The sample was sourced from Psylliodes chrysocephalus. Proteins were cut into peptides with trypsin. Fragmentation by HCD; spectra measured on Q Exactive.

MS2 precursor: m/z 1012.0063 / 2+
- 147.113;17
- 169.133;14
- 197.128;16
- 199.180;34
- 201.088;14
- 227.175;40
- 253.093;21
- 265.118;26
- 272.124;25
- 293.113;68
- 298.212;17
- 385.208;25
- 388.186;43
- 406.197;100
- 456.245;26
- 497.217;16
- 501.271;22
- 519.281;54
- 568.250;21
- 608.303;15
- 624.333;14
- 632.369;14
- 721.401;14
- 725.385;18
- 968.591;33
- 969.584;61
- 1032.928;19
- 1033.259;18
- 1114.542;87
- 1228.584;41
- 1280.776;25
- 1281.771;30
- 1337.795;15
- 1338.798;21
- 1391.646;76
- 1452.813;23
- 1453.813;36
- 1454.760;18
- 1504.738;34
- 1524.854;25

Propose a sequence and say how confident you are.
1. EYLLIYNPEYTSNLYK, near certain

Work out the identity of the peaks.
y1 at 147.113, internal LL-28 at 199.180, internal LL at 227.175, a2 at 265.118, b2 at 293.113, b3-18 at 388.186, b3 at 406.197, b4-18 at 501.271, b4 at 519.281, y5 at 624.333, b5 at 632.369, y6 at 725.385, y9 at 1114.542, y10 at 1228.584, y11 at 1391.646, y12 at 1504.738

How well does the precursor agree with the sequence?
Error in ppm: -0.3 (calculated m/z 1012.0066).

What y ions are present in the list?
y1, y5, y6, y9, y10, y11 and y12.